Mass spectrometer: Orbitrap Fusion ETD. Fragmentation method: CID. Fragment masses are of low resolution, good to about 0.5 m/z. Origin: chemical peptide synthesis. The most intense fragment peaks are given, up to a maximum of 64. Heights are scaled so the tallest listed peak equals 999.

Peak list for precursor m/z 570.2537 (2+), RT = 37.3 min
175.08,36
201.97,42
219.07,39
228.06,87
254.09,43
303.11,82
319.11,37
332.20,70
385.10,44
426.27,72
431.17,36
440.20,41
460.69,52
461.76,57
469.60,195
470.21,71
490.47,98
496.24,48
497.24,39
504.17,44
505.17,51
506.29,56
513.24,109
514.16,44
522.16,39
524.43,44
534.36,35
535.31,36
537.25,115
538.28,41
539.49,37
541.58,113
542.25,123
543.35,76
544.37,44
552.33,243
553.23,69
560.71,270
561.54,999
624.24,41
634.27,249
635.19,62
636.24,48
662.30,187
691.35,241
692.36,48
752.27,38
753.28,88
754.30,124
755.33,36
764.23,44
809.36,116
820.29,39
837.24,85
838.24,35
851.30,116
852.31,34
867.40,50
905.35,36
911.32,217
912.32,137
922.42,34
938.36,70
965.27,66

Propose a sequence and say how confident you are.
NSSC(cam)GPPHQR 0.99

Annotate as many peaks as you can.
175.08 is y1 | 303.11 is y2 | 440.20 is y3 | 537.25 is y4 | 634.27 is y5 | 691.35 is y6 | 851.30 is y7 | 938.36 is y8 | 469.60 is y8++ | 513.24 is y9++ | 201.97 is b2 | 837.24 is b8 | 965.27 is b9 | 431.17 is b4-H2O | 820.29 is b8-NH3 | 561.54 is parent-H2O++ | 538.28 is y4 isotope | 635.19 is y5 isotope | 692.36 is y6 isotope | 838.24 is b8 isotope | 852.31 is y7 isotope

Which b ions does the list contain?
b2, b8 and b9.

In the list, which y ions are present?
y1, y2, y3, y4, y5, y6, y7, y8 and y9.

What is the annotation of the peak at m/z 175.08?
mz=175.08; ion=y1; description=the last residue (R), charge 1+

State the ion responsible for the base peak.
Peak m/z 561.54 -> parent-H2O++: the whole peptide after loss of water.